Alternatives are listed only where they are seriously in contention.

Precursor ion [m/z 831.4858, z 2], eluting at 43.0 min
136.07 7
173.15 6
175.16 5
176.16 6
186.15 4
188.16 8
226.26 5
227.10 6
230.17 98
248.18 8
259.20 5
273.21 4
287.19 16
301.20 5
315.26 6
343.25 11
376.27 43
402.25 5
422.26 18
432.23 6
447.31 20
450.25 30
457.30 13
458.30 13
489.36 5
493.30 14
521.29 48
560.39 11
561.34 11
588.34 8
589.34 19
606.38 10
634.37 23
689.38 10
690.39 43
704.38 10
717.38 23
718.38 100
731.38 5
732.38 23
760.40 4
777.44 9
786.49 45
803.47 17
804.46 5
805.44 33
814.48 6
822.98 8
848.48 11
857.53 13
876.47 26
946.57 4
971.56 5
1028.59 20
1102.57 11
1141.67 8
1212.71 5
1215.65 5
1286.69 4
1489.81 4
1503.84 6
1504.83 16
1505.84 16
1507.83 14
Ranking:
1. [+229.1629]-GYAIGNAPELAK[+229.1629] (prob. 0.99)
Formula: C70[13C]8H126N16[15N]2O21
Calculated mass: 1660.9554 Da
Backbone bonds with an ion: 10 of 11
From protein: Ubiquitin carboxyl-terminal hydrolase BAP1 (BAP1, Q92560)
Protein positions: 128-139
Precursor neutral mass: 1660.957 Da
Peak annotations:
230.17,intact tag
521.29,b3
786.49,y5
376.27,y1
805.44,b6
450.25,b2
876.47,b7
634.37,b4
447.31,y2
1028.59,y8
422.26,a2
287.19,b1
493.30,a3
857.53,y6
560.39,y3
1102.57,b9
848.48,a7
606.38,a4
777.44,a6
1141.67,y9
136.07,Y immonium
227.10,internal PE
1212.71,y10
971.56,y7
1215.65,b10
259.20,a1
1286.69,b11

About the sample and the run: The sample comes from Homo sapiens. Experimental condition: strain: SaOS-2; material: osteosarcoma cells; tmt mix: MST4 overexpression and empty vector control, three replicates each. Proteolysis was carried out with trypsin. Setup: Orbitrap Fusion, HCD.